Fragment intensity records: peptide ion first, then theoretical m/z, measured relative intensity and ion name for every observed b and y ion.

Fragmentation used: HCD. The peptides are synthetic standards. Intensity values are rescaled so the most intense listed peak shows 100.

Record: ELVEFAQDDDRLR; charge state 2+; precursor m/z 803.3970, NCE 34
175.119	60	y1
243.134	100	b2
288.203	34	y2
342.202	24	b3
395.196	2	y6++
444.304	63	y3
459.225	4	y7++
471.245	21	b4
494.744	8	y8++
559.331	30	y4
568.278	45	y9++
618.313	6	b5
632.799	21	y10++
674.358	22	y5
682.334	24	y11++
689.350	6	b6
738.876	21	y12++
789.385	6	y6
917.444	4	y7
988.481	8	y8
1135.549	11	y9
1264.592	6	y10
1318.591	7	b11
1431.675	5	b12

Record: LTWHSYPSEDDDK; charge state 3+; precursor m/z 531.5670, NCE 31
147.113	100	y1
189.087	3	y3++
215.139	34	b2
262.140	56	y2
313.158	1	b5++
377.167	9	y3
403.164	20	y7++
492.194	9	y4
538.277	1	b4
596.741	15	y10++
621.236	8	y5
625.309	10	b5
689.781	4	y11++
708.268	29	y6
740.305	10	y12++
788.373	10	b6
805.321	35	y7
968.384	1	y8
972.457	1	b8
1055.416	16	y9
1192.475	1	y10

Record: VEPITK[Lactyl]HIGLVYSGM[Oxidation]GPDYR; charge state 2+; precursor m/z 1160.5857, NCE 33
175.119	10	y1
229.118	14	b2
326.171	9	b3
338.182	100	y2
439.255	2	b4
540.303	3	b5
550.262	4	y4
607.283	7	y5
740.419	8	b6
790.880	4	y14++
811.340	4	y7
877.478	18	b7
898.372	5	y8
990.562	10	b8
1046.530	2	y18++
1061.436	8	y9
1160.504	6	y10
1160.667	5	b10
1259.736	4	b11
1273.588	2	y11
1330.610	21	y12
1422.799	1	b12
1443.694	8	y13
1580.753	6	y14
1780.869	1	y15

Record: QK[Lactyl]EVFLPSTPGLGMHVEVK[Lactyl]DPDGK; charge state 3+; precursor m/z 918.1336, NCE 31
147.113	49	y1
204.134	53	y2
319.161	10	y3
329.182	42	b2
366.182	1	y6++
416.214	100	y4
458.225	22	b3
480.238	4	y8++
531.241	13	y5
557.293	18	b4
598.301	4	y10++
663.822	8	y11++
713.882	5	b13++
731.357	2	y6
777.385	9	y14++
825.911	45	y15++
897.466	11	b16++
959.468	17	y8
961.988	2	b17++
968.478	44	y18++
1001.530	6	b8
1058.536	23	y9
1098.554	11	y20++
1148.088	5	y21++
1199.631	3	b10
1217.620	7	b21++
1303.644	2	b23++
1326.636	5	y11
1369.736	1	b12
1383.657	17	y12
1553.763	2	y14
1650.816	1	y15